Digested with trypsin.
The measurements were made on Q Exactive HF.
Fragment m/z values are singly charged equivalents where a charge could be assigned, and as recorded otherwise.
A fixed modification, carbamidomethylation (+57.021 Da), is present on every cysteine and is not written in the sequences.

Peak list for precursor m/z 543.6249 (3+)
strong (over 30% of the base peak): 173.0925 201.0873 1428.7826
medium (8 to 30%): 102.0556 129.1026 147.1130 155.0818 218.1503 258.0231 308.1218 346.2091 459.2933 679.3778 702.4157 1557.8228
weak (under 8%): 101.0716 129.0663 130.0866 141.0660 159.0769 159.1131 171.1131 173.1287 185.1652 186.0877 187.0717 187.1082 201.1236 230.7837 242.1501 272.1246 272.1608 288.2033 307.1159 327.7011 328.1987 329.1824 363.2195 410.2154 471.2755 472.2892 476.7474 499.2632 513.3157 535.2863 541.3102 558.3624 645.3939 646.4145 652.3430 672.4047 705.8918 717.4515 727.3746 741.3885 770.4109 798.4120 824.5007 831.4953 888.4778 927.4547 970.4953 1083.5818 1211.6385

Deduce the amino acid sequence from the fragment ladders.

The precursor, m/z 543.6249 with charge state 3+, has neutral mass 1627.853 Da.

Beginning at water plus a proton (19.018), read the y ions from the C-terminus:
y1 147.1130: +128.0952 = K
y2 218.1503: +71.0373 = A
y3 346.2091: +128.0588 = Q
y4 459.2933: +113.0842 = L/I
y5 558.3624: +99.0691 = V
y6 645.3939: +87.0315 = S
y7 702.4157: +57.0218 = G
y? 888.4778: +186.0621 = a gap, perhaps W, or A + D, or E + G
y? 1428.7826: +540.3048 = a gap, not read here
y? 1557.8228: +129.0402 = E
Gap from the last y ion to MH+: 71.04 = A

b ladder as read from the N-terminus, with a proton (1.007) as the base:
b2 201.0873: +200.0800 = a gap, perhaps A + E
b3 272.1246: +71.0373 = A
b5 499.2632: +227.1386 = a gap, perhaps A + R, or L/I + N, or Q + V
b7 741.3885: +242.1253 = a gap, perhaps E + L/I, or K + N
b8 798.4120: +57.0235 = G
b9 927.4547: +129.0427 = E

Reading, N- to C-terminus: AEA{227.1386}{242.1253}GEGSVLQAK (unresolved stretches are given as masses). Read L as L or I.

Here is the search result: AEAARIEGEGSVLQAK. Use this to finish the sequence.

The gap of 227.1386 is AR, calculated 227.138.
The gap of 242.1253 is IE, calculated 242.127.
Total: 1627.853 Da calculated, 1627.853 Da from the precursor.

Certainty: very strong, 99%
Annotated peaks:
Q immonium	101.07
E immonium	102.06
y1-H2O	129.10
y1-NH3	130.09
y1	147.11
int(EG-CO)	159.08
int(SV-CO)	159.11
a2	173.09
int(EG)	187.07
int(SV)	187.11
b2	201.09
y2-NH3	201.12
y2	218.15
int(LQ)	242.15
b3	272.12
y3-H2O	328.20
y3-NH3	329.18
y3	346.21
y4	459.29
b5	499.26
y5	558.36
y6	645.39
y13++	679.38
y7	702.42
y14-H2O++	705.89
b7	741.39
y15-H2O++	770.41
b8	798.41
y9	888.48
b9	927.45
y14	1428.78
y15	1557.82